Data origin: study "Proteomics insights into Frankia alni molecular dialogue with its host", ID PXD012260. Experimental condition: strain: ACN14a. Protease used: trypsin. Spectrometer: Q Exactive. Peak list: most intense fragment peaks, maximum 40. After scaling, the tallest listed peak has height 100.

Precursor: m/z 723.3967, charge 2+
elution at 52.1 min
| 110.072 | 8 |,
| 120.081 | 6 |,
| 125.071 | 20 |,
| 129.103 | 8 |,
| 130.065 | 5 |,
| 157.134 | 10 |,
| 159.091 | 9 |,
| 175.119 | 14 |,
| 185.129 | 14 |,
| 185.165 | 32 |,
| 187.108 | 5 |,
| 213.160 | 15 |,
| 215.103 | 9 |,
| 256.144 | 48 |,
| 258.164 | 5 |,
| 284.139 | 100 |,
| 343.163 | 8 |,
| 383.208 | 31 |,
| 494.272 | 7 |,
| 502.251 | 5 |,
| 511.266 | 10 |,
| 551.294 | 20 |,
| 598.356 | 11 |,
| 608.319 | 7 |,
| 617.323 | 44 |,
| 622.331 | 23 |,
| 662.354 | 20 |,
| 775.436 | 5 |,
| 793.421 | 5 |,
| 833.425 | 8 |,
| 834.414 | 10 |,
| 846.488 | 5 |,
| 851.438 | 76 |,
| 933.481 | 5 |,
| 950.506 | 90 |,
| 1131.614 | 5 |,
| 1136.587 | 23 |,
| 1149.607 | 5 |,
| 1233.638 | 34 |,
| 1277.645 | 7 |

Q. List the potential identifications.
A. VLPWVQTAGGVYR (prob. 99%)

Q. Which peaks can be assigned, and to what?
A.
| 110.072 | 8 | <?>,
| 120.081 | 6 | <?>,
| 125.071 | 20 | <?>,
| 129.103 | 8 | <?>,
| 130.065 | 5 | <?>,
| 157.134 | 10 | <?>,
| 159.091 | 9 | <immonium W>,
| 175.119 | 14 | <y1>,
| 185.129 | 14 | <?>,
| 185.165 | 32 | <a2>,
| 187.108 | 5 | <?>,
| 213.160 | 15 | <b2>,
| 215.103 | 9 | <?>,
| 256.144 | 48 | <internal PW-CO>,
| 258.164 | 5 | <?>,
| 284.139 | 100 | <internal PW>,
| 343.163 | 8 | <?>,
| 383.208 | 31 | <internal PWV>,
| 494.272 | 7 | <y4>,
| 502.251 | 5 | <?>,
| 511.266 | 10 | <internal PWVQ>,
| 551.294 | 20 | <y5>,
| 598.356 | 11 | <?>,
| 608.319 | 7 | <y11-H2O++>,
| 617.323 | 44 | <y11++>,
| 622.331 | 23 | <y6>,
| 662.354 | 20 | <?>,
| 775.436 | 5 | <?>,
| 793.421 | 5 | <?>,
| 833.425 | 8 | <y8-H2O>,
| 834.414 | 10 | <y8-NH3>,
| 846.488 | 5 | <?>,
| 851.438 | 76 | <y8>,
| 933.481 | 5 | <y9-NH3>,
| 950.506 | 90 | <y9>,
| 1131.614 | 5 | <?>,
| 1136.587 | 23 | <y10>,
| 1149.607 | 5 | <?>,
| 1233.638 | 34 | <y11>,
| 1277.645 | 7 | <?>

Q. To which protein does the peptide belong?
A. Nucleotide-binding protein (FRAAL6506, Q0RBQ5), residues 57 to 69.

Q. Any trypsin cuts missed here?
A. None were missed.

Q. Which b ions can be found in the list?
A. b2.